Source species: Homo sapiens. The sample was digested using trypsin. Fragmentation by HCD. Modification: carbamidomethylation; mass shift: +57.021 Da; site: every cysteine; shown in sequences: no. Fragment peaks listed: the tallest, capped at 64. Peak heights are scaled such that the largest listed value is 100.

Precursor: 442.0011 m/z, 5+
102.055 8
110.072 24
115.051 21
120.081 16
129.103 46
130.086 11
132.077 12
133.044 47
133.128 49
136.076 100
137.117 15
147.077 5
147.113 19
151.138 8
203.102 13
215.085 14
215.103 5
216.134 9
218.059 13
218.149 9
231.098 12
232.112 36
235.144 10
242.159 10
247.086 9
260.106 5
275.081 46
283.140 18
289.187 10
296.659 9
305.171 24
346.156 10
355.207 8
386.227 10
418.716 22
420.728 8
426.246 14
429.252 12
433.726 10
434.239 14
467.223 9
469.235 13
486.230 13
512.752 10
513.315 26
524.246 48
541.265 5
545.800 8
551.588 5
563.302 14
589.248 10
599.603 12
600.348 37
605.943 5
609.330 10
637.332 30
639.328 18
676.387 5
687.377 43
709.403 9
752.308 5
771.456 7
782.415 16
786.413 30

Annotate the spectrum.
147.113: y1 | 218.149: y2 | 289.187: y3 | 426.246: y4 | 563.302: y5 | 676.387: y6 | 418.716: y7++ | 469.235: y8++ | 512.752: y9++ | 541.265: y10++ | 115.051: b2 | 275.081: b3 | 129.103: y1-H2O | 130.086: y1-NH3 | 247.086: a3 | 102.055: imm(E) | 110.072: imm(H) | 133.044: imm(C(cam)) | 136.076: imm(Y)

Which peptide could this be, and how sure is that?
GGCVYSKEEDGSTCLHHAAK
Est. probability: 99%

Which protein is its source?
Histone-lysine N-methyltransferase EHMT2 (EHMT2, Q96KQ7), residues 741 to 760.